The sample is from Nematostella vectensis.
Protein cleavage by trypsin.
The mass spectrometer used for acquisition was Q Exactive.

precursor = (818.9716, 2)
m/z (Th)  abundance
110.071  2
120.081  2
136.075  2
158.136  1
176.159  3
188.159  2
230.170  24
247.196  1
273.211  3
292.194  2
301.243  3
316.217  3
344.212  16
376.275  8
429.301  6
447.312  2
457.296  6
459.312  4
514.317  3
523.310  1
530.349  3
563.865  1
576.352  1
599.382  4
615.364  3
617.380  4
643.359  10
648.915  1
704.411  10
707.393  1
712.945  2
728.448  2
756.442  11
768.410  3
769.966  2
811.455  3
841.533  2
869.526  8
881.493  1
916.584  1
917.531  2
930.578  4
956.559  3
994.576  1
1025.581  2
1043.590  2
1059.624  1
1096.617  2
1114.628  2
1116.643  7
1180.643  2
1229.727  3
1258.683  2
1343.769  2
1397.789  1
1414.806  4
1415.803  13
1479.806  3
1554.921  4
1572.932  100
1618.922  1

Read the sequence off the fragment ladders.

The neutral mass is 1635.929 Da for the 2+ precursor at m/z 818.9716.

Starting from water plus a proton (19.018), the y series reads from the C-terminus:
y1 376.275: +357.257 = K(+229.16)
y2 523.310: +147.035 = M(+15.99)
y? 768.410: +245.100 = possibly M + N (order not shown)
y? 881.493: +113.083 = L/I
y? 994.576: +113.083 = L/I
y? 1180.643: +186.067 = possibly W, or A + D, or E + G (order not shown)
From the final y ion to the whole peptide (MH+): 456.29 = possibly A + R, or L/I + N, or Q + V, after taking off the terminal +229.16 (order not shown)

The b ions, taken from the N-terminus, build up from a proton (1.007):
b1 344.212: +343.205 = N with the terminal +229.16
b2 457.296: +113.084 = L/I
b3 514.317: +57.021 = G
b4 643.359: +129.042 = E
b5 756.442: +113.083 = L/I
b6 869.526: +113.084 = L/I
b7 956.559: +87.033 = S
b8 1043.590: +87.031 = S
b9 1114.628: +71.038 = A
Beyond the last b ion, up to the whole peptide (MH+, less water): 504.30 = possibly K(+229.16) + M(+15.99) (order not shown)

The peptide in the match is (tmt)-NIGELISSAM(ox)K(tmt), at 1635.927 Da by calculation. The steps do not tell L from I, so the letters chosen there are not shown by the ladders.

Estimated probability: 99%
Annotation: 376.275 -> y1+ | 523.310 -> y2+ | 768.410 -> y5+ | 881.493 -> y6+ | 994.576 -> y7+ | 1180.643 -> y9+ | 344.212 -> b1+ | 457.296 -> b2+ | 514.317 -> b3+ | 643.359 -> b4+ | 756.442 -> b5+ | 869.526 -> b6+ | 956.559 -> b7+ | 1043.590 -> b8+ | 1114.628 -> b9+ | 459.312 -> y2-CH4SO+ | 530.349 -> y3-CH4SO+ | 617.380 -> y4-CH4SO+ | 704.411 -> y5-CH4SO+ | 930.578 -> y7-CH4SO+ | 1059.624 -> y8-CH4SO+ | 1116.643 -> y9-CH4SO+ | 1229.727 -> y10-CH4SO+ | 1025.581 -> b8-H2O+ | 1096.617 -> b9-H2O+ | 316.217 -> a1+ | 429.301 -> a2+ | 615.364 -> a4+ | 728.448 -> a5+ | 841.533 -> a6+ | 230.170 -> whole tag